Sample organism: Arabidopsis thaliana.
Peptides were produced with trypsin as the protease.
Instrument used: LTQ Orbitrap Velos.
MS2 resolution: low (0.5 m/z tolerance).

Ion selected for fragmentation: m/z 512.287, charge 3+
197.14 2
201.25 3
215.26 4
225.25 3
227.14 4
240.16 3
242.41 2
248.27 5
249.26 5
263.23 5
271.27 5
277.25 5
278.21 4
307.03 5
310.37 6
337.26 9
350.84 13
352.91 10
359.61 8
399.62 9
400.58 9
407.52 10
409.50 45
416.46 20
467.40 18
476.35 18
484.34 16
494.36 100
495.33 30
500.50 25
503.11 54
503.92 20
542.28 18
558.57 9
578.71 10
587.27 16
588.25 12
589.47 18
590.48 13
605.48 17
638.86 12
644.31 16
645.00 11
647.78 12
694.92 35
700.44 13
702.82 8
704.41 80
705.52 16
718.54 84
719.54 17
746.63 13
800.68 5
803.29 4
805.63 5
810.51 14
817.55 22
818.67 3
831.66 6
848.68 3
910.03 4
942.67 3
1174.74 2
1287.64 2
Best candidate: LQYLSLLDNNITK
Est. probability: 0.99
Chemical formula: C69H115N17O22
Intensity explained: 47%
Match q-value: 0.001
Peak annotations:
197.14 2 unknown
201.25 3 unknown
215.26 4 unknown
225.25 3 b2-17
227.14 4 unknown
240.16 3 unknown
242.41 2 b2
248.27 5 y2
249.26 5 unknown
263.23 5 unknown
271.27 5 unknown
277.25 5 unknown
278.21 4 unknown
307.03 5 unknown
310.37 6 unknown
337.26 9 unknown
350.84 13 b6-18^2
352.91 10 y6^2
359.61 8 unknown
399.62 9 unknown
400.58 9 unknown
407.52 10 b7-18^2
409.50 45 y7^2
416.46 20 b7^2
467.40 18 unknown
476.35 18 unknown
484.34 16 unknown
494.36 100 unknown
495.33 30 unknown
500.50 25 y9-18^2 or b4-18
503.11 54 unknown
503.92 20 unknown
542.28 18 unknown
558.57 9 unknown
578.71 10 unknown
587.27 16 unknown
588.25 12 unknown
589.47 18 y5
590.48 13 unknown
605.48 17 b5
638.86 12 unknown
644.31 16 b11^2
645.00 11 unknown
647.78 12 y11^2
694.92 35 b12^2
700.44 13 unknown
702.82 8 unknown
704.41 80 y6
705.52 16 y6 isotope
718.54 84 b6
719.54 17 b6 isotope
746.63 13 unknown
800.68 5 unknown
803.29 4 unknown
805.63 5 unknown
810.51 14 unknown
817.55 22 y7
818.67 3 y7 isotope
831.66 6 b7
848.68 3 unknown
910.03 4 unknown
942.67 3 unknown
1174.74 2 b10
1287.64 2 unknown